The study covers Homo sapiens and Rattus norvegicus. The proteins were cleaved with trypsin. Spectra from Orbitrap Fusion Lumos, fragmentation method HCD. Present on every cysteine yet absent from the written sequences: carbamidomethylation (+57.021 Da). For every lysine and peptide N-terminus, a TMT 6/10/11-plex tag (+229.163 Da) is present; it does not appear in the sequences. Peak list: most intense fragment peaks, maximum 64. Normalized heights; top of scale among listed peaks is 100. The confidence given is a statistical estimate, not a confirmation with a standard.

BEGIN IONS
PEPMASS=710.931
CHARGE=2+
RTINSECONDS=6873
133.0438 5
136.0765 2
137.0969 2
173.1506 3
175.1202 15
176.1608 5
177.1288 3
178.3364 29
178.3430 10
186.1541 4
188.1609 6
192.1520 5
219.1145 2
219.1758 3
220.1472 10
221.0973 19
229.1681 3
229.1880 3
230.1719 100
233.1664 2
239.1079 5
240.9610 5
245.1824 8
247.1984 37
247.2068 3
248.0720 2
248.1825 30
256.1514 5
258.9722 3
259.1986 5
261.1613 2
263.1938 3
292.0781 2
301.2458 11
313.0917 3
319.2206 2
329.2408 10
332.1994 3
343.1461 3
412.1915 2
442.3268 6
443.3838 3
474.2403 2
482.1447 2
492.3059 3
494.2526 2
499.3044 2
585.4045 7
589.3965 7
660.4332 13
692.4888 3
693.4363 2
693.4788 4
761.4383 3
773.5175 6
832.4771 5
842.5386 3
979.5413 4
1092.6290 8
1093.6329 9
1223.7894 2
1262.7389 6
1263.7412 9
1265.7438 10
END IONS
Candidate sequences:
- VLFALCSLLR (prob. 99%)
Calculated mass: 1419.8475 Da
Explained intensity: 40%
Cleavages seen: 6 of 9
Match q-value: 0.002
Residues the ladder does not order: C6-L9
Labelled peaks: {"133.0438": "imm C(cam)", "175.1202": "y1", "230.1719": "intact tag", "301.2458": "a1", "329.2408": "b1", "442.3268": "b2", "589.3965": "b3", "660.4332": "b4", "761.4383": "y6", "773.5175": "b5", "832.4771": "y7", "979.5413": "y8", "1092.6290": "y9", "1093.6329": "y9 isotope"}